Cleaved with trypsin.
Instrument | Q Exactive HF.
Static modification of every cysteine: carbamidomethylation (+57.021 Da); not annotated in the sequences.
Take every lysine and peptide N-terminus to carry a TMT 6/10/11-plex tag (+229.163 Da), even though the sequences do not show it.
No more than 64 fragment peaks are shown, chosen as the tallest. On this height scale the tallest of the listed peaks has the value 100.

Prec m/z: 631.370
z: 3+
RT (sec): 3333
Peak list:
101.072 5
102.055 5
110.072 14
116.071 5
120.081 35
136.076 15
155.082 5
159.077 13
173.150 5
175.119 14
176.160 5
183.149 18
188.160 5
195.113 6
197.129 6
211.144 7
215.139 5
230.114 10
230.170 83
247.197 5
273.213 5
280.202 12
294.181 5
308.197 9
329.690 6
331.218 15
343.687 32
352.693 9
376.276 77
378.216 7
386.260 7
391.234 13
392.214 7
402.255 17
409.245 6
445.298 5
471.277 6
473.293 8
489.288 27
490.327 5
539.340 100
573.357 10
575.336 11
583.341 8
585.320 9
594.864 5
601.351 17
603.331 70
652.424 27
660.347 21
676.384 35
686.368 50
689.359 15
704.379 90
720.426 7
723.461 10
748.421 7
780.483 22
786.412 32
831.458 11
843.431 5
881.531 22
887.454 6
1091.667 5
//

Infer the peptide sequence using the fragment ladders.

The neutral mass of the precursor (m/z 631.370, 3+) is 1891.088 Da.

y ladder from the C-terminus, baseline water + proton = 19.018:
y1 376.276: +357.258 = K(+229.16)
y2 539.340: +163.064 = Y
y3 652.424: +113.084 = L/I
y4 723.461: +71.037 = A
y5 780.483: +57.022 = G
y6 881.531: +101.048 = T
y8 1091.667: +210.136 = maybe L/I + P; order not shown
Spacing between the final y ion and MH+: 800.43 = a gap (residues unknown)

b ladder, read from the N-terminal end, beginning with a proton (1.007):
b1 331.218: +330.211 = T with the terminal +229.16
b2 402.255: +71.037 = A
b3 489.288: +87.033 = S
b4 603.331: +114.043 = N
b5 704.379: +101.048 = T

Across the two ladders, b 704.379 to the complement of y 1091.667: 97.06 = P

The steps fix TASNTP[210.136]TGALYK, where a mass stands for residues that they leave open. I and L are not distinguished.

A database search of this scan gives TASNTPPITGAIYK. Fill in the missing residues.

PI accounts for the 210.136 gap (calc. 210.137).
Total: 1891.082 Da calculated, 1891.088 Da from the precursor.

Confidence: 99%
Interpreted peaks: 539.34 -> y2, 704.38 -> b5, 230.17 -> cleaved tag, 376.28 -> y1, 603.33 -> b4, 686.37 -> b5-H2O, 676.38 -> a5, 489.29 -> b3, 652.42 -> y3, 780.48 -> y5, 881.53 -> y6, 183.15 -> internal PI-CO, 402.26 -> b2, 331.22 -> b1, 136.08 -> immonium Y, 159.08 -> internal AS, 575.34 -> a4, 230.11 -> internal TGA, 723.46 -> y4, 308.20 -> internal PPI, 585.32 -> b4-H2O, 211.14 -> internal PI, 471.28 -> b3-H2O, 195.11 -> internal PP, 409.25 -> internal TPPI, 197.13 -> internal IT-H2O, 215.14 -> internal IT, 594.86 -> y9(2+), 1091.67 -> y8